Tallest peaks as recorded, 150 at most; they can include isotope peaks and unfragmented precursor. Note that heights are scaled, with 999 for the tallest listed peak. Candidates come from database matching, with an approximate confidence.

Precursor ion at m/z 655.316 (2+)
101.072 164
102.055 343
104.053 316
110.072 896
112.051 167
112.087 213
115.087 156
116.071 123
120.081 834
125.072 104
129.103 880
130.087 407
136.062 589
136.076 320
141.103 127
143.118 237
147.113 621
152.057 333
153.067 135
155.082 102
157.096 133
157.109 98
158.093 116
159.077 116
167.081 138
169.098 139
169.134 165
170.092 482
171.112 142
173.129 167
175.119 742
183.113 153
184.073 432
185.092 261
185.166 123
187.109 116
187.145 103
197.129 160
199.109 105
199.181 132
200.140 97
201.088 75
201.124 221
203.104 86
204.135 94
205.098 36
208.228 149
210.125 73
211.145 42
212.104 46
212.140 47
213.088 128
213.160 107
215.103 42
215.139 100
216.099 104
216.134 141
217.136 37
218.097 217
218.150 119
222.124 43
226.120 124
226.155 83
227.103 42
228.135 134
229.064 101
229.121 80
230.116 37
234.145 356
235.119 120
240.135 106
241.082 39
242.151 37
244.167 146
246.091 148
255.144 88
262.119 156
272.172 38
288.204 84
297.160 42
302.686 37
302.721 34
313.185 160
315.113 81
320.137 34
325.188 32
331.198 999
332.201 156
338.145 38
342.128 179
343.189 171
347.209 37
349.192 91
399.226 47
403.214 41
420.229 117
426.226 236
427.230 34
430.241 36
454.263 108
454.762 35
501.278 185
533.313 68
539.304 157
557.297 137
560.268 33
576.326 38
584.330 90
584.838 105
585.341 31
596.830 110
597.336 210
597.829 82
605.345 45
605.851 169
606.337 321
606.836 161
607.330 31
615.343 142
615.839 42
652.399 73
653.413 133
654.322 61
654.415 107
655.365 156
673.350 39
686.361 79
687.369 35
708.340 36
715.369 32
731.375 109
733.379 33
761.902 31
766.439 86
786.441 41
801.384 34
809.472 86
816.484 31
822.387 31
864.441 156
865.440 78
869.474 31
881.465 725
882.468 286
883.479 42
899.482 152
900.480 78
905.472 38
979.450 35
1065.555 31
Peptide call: RWT(ph)LLNDPSK
Estimated confidence: firm
Share of listed intensity explained: 28%
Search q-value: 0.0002
Protein: Probable exocyst complex component sec8 (sec8, Q9HE88)
Neutral mass: 1308.617 Da
Order not fixed by the main ion series: R1-W2, N6-D7
Peak assignments:
ion	m/z
y_1	147.113
y_2	234.145
y_3	331.198
y_5	560.268
y_6	673.350
y_7	786.441
b_2	343.189
b_7	979.450
y_1-H2O	129.103
y_1-NH3	130.087
y_2-H2O	216.134
y_3-H2O	313.185
y_8-H3PO4	869.474
b_3-H3PO4	426.226
b_4-H3PO4	539.304
b_5-H3PO4	652.399
b_6-H3PO4	766.439
b_7-H3PO4	881.465
b_9-H3PO4	1065.555
p-H3PO4 2+	606.337
immonium R-NH3	112.087
y_2-H2O iso1	217.136
y_3 iso1	332.201
b_3-H3PO4 iso1	427.230
p-H3PO4 2+ iso1	606.836
b_7-H3PO4 iso1	882.468
b_7-H3PO4 iso2	883.479

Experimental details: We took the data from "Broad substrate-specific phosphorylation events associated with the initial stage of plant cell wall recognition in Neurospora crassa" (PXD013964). Sample from Neurospora crassa. The sample: strain: FGSC 2489; genotype: wild type; medium: Vogel's salts, pre-grown on 2% sucrose; treatment: D-xylose; dose: 2 mM; time: 2 minute; extract: IMAC phosphopeptide enrichment. Proteolysis: trypsin. These spectra were measured on Q Exactive.